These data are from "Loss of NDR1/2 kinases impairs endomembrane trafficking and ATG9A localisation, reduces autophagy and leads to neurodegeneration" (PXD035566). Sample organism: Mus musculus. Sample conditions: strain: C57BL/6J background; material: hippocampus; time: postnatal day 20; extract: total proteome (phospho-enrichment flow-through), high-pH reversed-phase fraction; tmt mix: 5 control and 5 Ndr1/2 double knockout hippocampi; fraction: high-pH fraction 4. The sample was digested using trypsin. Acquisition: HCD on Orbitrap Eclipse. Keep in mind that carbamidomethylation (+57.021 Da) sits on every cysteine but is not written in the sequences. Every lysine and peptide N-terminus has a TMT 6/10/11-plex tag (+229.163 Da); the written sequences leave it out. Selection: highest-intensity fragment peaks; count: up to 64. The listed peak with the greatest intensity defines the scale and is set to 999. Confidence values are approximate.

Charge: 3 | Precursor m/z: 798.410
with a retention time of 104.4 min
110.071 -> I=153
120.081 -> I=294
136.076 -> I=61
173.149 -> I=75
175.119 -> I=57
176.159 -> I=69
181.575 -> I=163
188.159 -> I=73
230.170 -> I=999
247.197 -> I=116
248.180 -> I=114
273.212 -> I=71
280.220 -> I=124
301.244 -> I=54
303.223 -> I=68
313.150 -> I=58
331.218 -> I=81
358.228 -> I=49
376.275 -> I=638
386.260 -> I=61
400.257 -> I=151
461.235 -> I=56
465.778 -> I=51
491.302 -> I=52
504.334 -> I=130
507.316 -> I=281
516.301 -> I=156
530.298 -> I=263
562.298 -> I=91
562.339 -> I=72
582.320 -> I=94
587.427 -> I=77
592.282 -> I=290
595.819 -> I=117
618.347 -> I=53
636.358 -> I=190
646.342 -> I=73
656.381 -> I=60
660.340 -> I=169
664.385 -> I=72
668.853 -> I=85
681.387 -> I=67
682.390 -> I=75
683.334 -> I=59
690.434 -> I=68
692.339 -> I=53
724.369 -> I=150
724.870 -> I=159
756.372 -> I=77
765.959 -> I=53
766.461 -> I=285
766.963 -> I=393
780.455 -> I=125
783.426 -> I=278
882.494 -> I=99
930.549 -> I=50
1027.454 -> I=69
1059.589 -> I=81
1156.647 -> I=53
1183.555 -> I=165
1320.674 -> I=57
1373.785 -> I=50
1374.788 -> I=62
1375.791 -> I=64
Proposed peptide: KMEM(+15.99)EMEQVFEMK 60% or KM(+15.99)EMEMEQVFEMK 40%
Protein: Septin-7 (Septin7, O55131)
Explained peaks under the best match:
* 120.081 = imm(F)
* 230.170 = tag ion
* 376.275 = y1
* 507.316 = y2
* 562.298 = b5^2
* 587.427 = b1
* 618.347 = y3-H2O
* 636.358 = y3
* 683.334 = b7-H2O^2
* 692.339 = b7^2
* 756.372 = b8^2
* 783.426 = y4
* 882.494 = y5
* 930.549 = b4-CH4SO
* 1059.589 = b5-CH4SO